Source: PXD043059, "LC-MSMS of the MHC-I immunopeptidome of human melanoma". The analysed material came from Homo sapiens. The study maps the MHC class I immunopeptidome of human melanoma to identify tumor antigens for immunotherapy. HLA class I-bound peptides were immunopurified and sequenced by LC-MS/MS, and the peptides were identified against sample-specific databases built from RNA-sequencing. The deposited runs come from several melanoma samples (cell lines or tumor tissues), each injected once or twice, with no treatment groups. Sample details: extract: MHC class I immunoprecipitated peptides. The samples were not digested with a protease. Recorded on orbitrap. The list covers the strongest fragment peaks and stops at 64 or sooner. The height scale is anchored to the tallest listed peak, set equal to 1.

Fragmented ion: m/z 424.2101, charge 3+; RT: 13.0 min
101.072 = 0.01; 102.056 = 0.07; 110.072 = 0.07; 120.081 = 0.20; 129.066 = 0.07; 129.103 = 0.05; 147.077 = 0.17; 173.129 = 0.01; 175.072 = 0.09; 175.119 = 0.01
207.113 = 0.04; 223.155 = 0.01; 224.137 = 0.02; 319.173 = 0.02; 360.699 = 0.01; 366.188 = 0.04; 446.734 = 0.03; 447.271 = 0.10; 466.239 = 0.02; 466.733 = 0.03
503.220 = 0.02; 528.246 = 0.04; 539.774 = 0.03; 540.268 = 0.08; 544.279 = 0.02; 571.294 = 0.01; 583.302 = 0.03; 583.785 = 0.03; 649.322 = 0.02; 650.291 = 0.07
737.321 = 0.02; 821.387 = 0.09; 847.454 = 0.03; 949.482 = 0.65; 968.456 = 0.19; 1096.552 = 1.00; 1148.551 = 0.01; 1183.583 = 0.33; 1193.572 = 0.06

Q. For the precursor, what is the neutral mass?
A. 1269.608 Da; that is (m/z − 1.00728) times 3.

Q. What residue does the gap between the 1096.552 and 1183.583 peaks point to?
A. The interval measures 87.031 and matches serine (S), residue mass 87.032.

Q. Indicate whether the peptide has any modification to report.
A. Modifications to report: none.

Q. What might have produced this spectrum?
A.
1. SSFGSRSDSRGK | 0.99

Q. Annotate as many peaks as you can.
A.
447.271 y4
224.137 y4^2+
649.322 y6
446.734 y8^2+
949.482 y9
1096.552 y10
366.188 y10^3+
1183.583 y11
175.072 b2
129.103 y1-H2O
544.279 y5-H2O
466.239 y9-H2O^2+
466.733 y9-NH3^2+
539.774 y10-H2O^2+
540.268 y10-NH3^2+
583.785 y11-NH3^2+
147.077 a2
120.081 immonium F